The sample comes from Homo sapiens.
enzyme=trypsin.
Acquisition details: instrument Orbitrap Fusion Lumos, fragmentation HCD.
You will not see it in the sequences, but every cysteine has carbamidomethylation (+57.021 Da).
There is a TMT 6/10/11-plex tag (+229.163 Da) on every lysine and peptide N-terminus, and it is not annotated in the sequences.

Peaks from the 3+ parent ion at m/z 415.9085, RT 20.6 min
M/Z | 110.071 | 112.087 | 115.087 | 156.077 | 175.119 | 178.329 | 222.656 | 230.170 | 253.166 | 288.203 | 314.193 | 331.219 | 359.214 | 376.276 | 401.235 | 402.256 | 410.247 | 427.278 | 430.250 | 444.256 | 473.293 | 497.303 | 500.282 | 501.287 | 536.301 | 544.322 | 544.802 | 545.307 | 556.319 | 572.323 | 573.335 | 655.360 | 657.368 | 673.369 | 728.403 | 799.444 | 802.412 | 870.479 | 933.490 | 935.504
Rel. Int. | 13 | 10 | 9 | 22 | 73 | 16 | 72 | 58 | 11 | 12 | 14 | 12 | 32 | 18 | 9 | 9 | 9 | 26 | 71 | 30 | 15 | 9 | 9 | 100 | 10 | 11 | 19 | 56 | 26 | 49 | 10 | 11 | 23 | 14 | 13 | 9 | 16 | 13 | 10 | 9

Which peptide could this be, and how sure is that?
EAAATEIRR
Reliability: 0.99

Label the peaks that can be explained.
112.087 is imm. R-NH3, 175.119 is y1, 222.656 is y3++, 230.170 is tag ion, 314.193 is y2-NH3, 331.219 is y2, 359.214 is b1, 402.256 is a2, 427.278 is y3-NH3, 430.250 is b2, 444.256 is y8++, 473.293 is a3, 500.282 is internal TEIR, 501.287 is b3, 536.301 is b8++, 556.319 is y4-NH3, 572.323 is b4, 655.360 is b5-H2O, 657.368 is y5-NH3, 673.369 is b5, 728.403 is y6-NH3, 799.444 is y7-NH3, 802.412 is b6, 870.479 is y8-NH3

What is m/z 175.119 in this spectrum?
Assignment for m/z 175.119: y1, i.e. the last residue (R), charge 1+.

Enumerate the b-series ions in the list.
b1, b2, b3, b4, b5, b6 and b8.

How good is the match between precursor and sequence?
By calculation the m/z is 415.9086, which means an error of -0.3 ppm.